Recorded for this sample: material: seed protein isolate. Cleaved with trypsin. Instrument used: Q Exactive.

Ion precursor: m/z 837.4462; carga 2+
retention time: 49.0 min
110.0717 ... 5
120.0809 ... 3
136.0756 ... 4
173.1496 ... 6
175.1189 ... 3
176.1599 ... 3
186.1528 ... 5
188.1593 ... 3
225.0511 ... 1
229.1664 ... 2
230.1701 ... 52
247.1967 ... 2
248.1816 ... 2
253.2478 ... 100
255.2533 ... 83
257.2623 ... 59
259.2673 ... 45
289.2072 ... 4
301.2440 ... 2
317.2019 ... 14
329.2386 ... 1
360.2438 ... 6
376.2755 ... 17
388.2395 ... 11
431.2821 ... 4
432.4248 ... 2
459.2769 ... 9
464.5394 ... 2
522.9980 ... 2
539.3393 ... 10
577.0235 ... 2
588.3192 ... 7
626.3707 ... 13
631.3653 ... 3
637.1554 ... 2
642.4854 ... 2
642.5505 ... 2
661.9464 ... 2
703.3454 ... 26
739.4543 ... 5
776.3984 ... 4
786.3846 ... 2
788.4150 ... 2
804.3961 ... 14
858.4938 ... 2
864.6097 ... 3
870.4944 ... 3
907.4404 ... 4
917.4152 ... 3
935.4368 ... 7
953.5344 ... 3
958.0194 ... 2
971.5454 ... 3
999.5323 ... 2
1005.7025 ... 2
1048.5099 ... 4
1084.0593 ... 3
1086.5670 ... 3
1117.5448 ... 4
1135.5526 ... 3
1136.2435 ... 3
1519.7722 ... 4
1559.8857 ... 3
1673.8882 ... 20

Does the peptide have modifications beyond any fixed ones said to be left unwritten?
Yes. What should be reported: a TMT 6/10/11-plex tag on the N-terminus and a TMT 6/10/11-plex tag on K11.

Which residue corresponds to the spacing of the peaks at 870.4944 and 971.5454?
It works out to 101.0510, which fits threonine (T) (residue mass 101.0477).

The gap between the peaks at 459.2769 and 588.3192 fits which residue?
Delta = 129.0423; match: glutamate (E) (residue mass 129.0426).

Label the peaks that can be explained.
y1 +K(tmt) = 376.28, y2 +Y = 539.34, y3 +S = 626.37, y4 +L = 739.45, y5 +M = 870.49, y6 +T = 971.55, y7 +D = 1086.57, b1 +(tmt)-S = 317.20, b2 +A = 388.24, b3 +A = 459.28, b4 +E = 588.32, b5 +D = 703.35, b6 +T = 804.40, b7 +M = 935.44, b8 +L = 1048.51, b9 +S = 1135.55, y6-18 = 953.53, b6-18 = 786.38, b7-18 = 917.42, b9-18 = 1117.54, a1 = 289.21, a2 = 360.24, a3 = 431.28, a6 = 776.40, a7 = 907.44, prec = 1673.89, imm Y = 136.08, whole tag = 230.17

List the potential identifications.
  (tmt)-SAAEDTMLSYK(tmt) | high, 99%

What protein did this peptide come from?
14-3-3-like protein B (KIW84_051569, A0A9D5AG37, Pisum sativum), residues 165 to 175 (other genes whose proteins hold it: 1).

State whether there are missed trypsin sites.
Missed sites: 0.